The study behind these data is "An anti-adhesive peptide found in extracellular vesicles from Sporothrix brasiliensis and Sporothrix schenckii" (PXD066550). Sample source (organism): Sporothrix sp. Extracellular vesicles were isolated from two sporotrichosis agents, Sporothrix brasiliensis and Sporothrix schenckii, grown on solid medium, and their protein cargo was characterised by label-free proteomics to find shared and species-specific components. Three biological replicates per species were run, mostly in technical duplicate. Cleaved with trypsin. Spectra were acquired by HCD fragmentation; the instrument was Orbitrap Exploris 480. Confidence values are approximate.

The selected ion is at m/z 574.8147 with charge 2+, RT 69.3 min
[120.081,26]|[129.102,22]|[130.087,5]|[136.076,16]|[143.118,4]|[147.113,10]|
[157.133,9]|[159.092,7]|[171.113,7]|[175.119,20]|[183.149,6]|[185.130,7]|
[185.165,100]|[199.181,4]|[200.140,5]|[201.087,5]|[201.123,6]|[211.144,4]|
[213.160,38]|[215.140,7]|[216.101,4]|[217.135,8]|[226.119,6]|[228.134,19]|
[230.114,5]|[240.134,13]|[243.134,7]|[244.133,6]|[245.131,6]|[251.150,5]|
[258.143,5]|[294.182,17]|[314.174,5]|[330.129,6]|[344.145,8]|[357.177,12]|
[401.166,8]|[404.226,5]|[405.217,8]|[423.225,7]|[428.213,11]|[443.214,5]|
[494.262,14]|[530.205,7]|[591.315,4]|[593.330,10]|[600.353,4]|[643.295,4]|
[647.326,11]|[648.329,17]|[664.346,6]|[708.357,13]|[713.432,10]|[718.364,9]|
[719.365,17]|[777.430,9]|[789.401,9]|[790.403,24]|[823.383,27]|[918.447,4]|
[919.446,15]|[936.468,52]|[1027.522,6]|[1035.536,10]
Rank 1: IVIDDVAEFK, 0.99
Modified residues: none | Elemental formula: C53H85N11O17 | Calculated mass: 1147.6125 Da | Precursor neutral mass: 1147.615 Da | Order not shown by the fragments: none
Peak annotations:
immonium F	120.081
y1-H2O	129.102
y1-NH3	130.087
int. VA-CO	143.118
y1	147.113
int. VA	171.113
a2	185.165
int. AE	201.087
b2	213.160
y2	294.182
int. DDV	330.129
int. IDD	344.145
int. DDVA	401.166
y3-H2O	405.217
y3	423.225
int. VIDD	443.214
y4	494.262
y5	593.330
y6	708.357
y7	823.383
y8-NH3	919.446
y8	936.468
y9	1035.536